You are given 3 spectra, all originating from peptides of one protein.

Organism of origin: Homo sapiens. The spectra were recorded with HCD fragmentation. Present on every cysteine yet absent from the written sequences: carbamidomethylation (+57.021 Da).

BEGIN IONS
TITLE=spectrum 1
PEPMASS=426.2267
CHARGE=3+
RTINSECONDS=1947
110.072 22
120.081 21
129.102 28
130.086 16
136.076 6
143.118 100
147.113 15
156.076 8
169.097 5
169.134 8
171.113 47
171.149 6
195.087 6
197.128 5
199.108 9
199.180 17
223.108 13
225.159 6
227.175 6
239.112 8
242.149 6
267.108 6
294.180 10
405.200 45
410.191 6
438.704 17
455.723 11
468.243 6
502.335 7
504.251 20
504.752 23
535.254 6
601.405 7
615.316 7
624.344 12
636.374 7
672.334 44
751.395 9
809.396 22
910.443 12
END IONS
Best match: AVVPTHGFSSFK
Certainty: almost certain, 99%
Matched peaks: 110.072 imm. H | 120.081 imm. F | 129.102 y1-H2O | 130.086 y1-NH3 | 143.118 a2 | 147.113 y1 | 169.134 int VP-CO | 171.113 b2 | 195.087 int HG | 197.128 int VP | 199.108 int PT | 239.112 int TH | 294.180 y2 | 405.200 y7++ | 455.723 y8++ | 468.243 y4 | 504.251 y9++ | 504.752 y9++ isotope | 615.316 y5 | 672.334 y6 | 809.396 y7 | 910.443 y8

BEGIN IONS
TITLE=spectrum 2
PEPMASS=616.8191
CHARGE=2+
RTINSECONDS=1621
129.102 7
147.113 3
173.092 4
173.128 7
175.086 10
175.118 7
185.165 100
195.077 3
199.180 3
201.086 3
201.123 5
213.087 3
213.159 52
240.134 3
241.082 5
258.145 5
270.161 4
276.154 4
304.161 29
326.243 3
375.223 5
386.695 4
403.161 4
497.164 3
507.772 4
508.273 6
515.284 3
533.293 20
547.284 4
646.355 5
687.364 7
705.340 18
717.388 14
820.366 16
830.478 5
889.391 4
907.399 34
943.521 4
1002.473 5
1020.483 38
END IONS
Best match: VILSDGDGTVEK
Certainty: almost certain, 99%
Matched peaks: 129.102 y1-H2O | 147.113 y1 | 173.128 int LS-CO | 185.165 a2 | 201.123 int LS | 213.159 b2 | 258.145 y2-H2O | 276.154 y2 | 326.243 b3 | 375.223 y3 | 515.284 y5-H2O | 533.293 y5 | 705.340 y7 | 820.366 y8 | 889.391 y9-H2O | 907.399 y9 | 1002.473 y10-H2O | 1020.483 y10

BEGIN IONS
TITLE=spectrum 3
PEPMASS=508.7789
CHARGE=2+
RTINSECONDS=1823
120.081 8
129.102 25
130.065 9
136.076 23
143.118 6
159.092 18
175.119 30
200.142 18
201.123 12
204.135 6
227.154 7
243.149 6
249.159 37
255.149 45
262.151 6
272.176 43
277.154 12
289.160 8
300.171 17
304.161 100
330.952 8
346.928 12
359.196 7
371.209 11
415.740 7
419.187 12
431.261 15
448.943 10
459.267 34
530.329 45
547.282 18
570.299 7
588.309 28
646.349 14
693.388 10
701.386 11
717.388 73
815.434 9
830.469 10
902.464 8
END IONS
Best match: WLAVKDER
Certainty: almost certain, 99%
Matched peaks: 159.092 imm. W | 175.119 y1 | 272.176 a2 | 300.171 b2 | 304.161 y2 | 359.196 y6++ | 371.209 b3 | 415.740 y7++ | 419.187 y3 | 547.282 y4 | 646.349 y5 | 717.388 y6 | 830.469 y7

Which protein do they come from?
Soluble calcium-activated nucleotidase 1 (CANT1, Q8WVQ1).

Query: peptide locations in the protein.
VILSDGDGTVEK (199-210), WLAVKDER (216-223), AVVPTHGFSSFK (337-348).

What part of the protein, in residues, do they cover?
32 of 401 residues covered (8%).